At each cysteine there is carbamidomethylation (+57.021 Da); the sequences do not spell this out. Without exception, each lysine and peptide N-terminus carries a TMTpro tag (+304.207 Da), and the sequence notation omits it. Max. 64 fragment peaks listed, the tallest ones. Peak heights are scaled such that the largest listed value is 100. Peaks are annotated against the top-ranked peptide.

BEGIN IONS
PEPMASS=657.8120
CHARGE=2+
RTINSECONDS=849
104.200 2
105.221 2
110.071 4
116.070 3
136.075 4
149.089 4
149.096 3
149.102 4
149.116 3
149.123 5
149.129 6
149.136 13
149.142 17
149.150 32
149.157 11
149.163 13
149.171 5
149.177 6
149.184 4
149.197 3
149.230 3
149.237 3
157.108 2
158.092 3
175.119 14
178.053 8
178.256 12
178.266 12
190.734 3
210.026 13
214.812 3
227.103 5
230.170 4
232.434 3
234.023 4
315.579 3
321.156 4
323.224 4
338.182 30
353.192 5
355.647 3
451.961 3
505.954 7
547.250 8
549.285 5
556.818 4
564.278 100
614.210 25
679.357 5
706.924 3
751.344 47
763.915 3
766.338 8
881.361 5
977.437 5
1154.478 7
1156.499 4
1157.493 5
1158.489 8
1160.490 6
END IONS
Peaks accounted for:
* 175.119 = y1
* 338.182 = y2
* 564.278 = y4
* 766.338 = y6
* 881.361 = y7
* 549.285 = b2
* 751.344 = b4
* 977.437 = b6
* 157.108 = y1-18
* 158.092 = y1-17
* 321.156 = y2-17
* 547.250 = y4-17
* 227.103 = int(PE)
* 136.075 = Imm-Y
Top hit: EDSDPEYR (prob. 0.98)
Modified residues: only the fixed ones
Error: +2.6 ppm
Bond coverage: 5 of 7
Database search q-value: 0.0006
Source protein: WD repeat-containing protein 7 (Wdr7, Q920I9)
Residues: 774-781
Species: Mus musculus
Residues the ladder does not order: S3-D4, P5-E6

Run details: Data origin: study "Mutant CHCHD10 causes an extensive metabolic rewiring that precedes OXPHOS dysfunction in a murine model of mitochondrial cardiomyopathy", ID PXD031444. The specimen is from Mus musculus. The sample: material: heart. Proteolytic enzyme: trypsin. Instrument: Orbitrap Fusion Lumos, HCD.